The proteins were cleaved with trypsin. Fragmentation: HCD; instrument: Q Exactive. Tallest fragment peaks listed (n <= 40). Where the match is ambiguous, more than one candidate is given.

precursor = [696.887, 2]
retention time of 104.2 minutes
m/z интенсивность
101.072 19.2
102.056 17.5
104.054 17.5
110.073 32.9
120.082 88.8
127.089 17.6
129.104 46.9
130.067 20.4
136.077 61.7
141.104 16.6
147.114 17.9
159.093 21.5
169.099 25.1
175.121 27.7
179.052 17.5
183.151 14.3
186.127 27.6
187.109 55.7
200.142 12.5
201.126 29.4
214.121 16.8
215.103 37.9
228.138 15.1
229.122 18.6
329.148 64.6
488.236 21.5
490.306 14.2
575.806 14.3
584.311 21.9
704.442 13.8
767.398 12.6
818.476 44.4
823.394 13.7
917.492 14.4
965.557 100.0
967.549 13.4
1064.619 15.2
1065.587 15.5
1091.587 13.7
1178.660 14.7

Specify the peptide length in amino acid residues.
12 residues.

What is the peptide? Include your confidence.
DVNVFNTILTTR 0.99

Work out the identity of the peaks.
175.12: y1 | 490.31: y4 | 704.44: y6 | 818.48: y7 | 965.56: y8 | 1064.62: y9 | 1178.66: y10 | 215.10: b2 | 329.15: b3 | 187.11: a2 | 186.13: int VN-CO | 214.12: int VN | 120.08: imm. F